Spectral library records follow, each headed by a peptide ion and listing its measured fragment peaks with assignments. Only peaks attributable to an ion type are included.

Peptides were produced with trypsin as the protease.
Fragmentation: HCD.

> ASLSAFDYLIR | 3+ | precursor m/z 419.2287
120.081(1000) "imm. F", 136.076(789) "imm. Y", 401.287(528) "y3+"
288.203(474) "y2+", 564.351(435) "y4+", 175.119(401) "y1+"
679.377(317) "y5+", 131.082(181) "a2+", 159.077(175) "b2+"
173.129(148) "internal SL-CO", 254.150(142) "b3-H2O+", 341.183(117) "b4-H2O+"
251.103(112) "internal DY-CO", 271.177(108) "y2-NH3+", 263.103(89) "internal FD"
201.124(75) "internal SL", 984.515(73) "y8+", 249.160(69) "internal YL-CO"
826.446(68) "y6+", 199.181(68) "internal LI-CO", 270.145(61) "internal SLS-H2O"
158.092(57) "y1-NH3+", 279.098(54) "internal DY", 191.118(50) "internal AF-CO"
412.219(41) "b5-H2O+", 183.113(39) "internal SL-H2O", 897.486(39) "y7+"
227.176(39) "internal LI", 359.193(37) "b4+", 277.155(35) "internal YL"
334.141(34) "internal AFD", 421.171(34) "internal SAFD", 384.261(32) "y3-NH3+"
272.161(29) "b3+", 219.113(29) "internal AF", 392.181(26) "internal DYL"
306.145(26) "internal SAF", 547.324(25) "y4-NH3+", 288.156(23) "internal SLS"
141.066(22) "b2-H2O+", 288.136(22) "internal SAF-H2O", 430.230(22) "b5+"
808.435(21) "y6-H2O+", 661.365(21) "y5-H2O+", 282.679(21) "y4++"
Certainty: 0.99

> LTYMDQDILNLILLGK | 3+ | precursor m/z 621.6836
136.076(1000) "imm. Y", 129.102(698) "y1-H2O+", 204.134(595) "y2+"
770.515(475) "y7+", 147.113(474) "y1+", 317.218(400) "y3+"
867.356(370) "b7+", 430.303(363) "y4+", 341.218(360) "internal ILN"
883.598(292) "y8+", 130.086(264) "y1-NH3+", 101.071(262) "imm. Q"
215.139(259) "b2+", 543.387(253) "y5+", 360.192(253) "b3-H2O+"
656.471(235) "y6+", 454.303(223) "internal ILNL", 104.053(217) "imm. M"
187.144(206) "a2+", 410.138(194) "internal YMD", 490.160(170) "internal MDQD"
378.203(167) "b3+", 359.120(165) "internal DQD", 197.129(152) "b2-H2O+"
186.124(134) "y2-H2O+"
Certainty: 0.99

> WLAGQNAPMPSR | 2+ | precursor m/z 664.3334
1028.496(1000) "y10+", 272.176(753) "a2+", 587.298(473) "y5+"
957.458(427) "y9+", 159.092(363) "imm. W", 772.378(243) "y7+"
300.171(239) "b2+", 359.204(217) "y3+", 1141.580(186) "y11+"
658.335(175) "y6+", 342.178(97) "y3-NH3+", 900.438(92) "y8+"
175.119(90) "y1+", 570.271(59) "y5-NH3+", 371.209(57) "b3+"
1011.471(54) "y10-NH3+", 101.071(51) "imm. Q", 442.206(46) "y8-NH3++"
655.819(41) "p-NH3++", 940.433(35) "y9-NH3+", 186.088(34) "internal GQ"
490.245(32) "y4+", 104.053(30) "imm. M", 1124.559(29) "y11-NH3+"
755.354(27) "y7-NH3+", 371.168(24) "internal AGQN", 157.134(24) "internal LA-CO"
883.416(24) "y8-NH3+", 185.129(20) "internal LA"
Certainty: 0.99

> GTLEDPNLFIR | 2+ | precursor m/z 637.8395
759.452(1000) "y6+", 874.478(219) "y7+", 1003.524(173) "y8+"
254.150(160) "b3-H2O+", 243.134(72) "internal LE", 175.119(70) "y1+"
215.139(66) "internal TL", 435.271(65) "y3+", 1116.603(59) "y9+"
131.082(49) "a2+", 159.077(49) "b2+", 985.510(48) "y8-H2O+"
358.162(46) "internal LED", 141.066(45) "b2-H2O+", 380.230(42) "y6++"
212.103(39) "internal PN", 288.203(39) "y2+", 662.400(38) "y5+"
548.356(34) "y4+", 325.187(27) "internal PNL", 742.423(25) "y6-NH3+"
187.144(25) "internal TL-CO", 197.129(16) "internal TL-H2O", 472.256(16) "internal PNLF"
383.194(12) "b4-H2O+"
Certainty: 0.99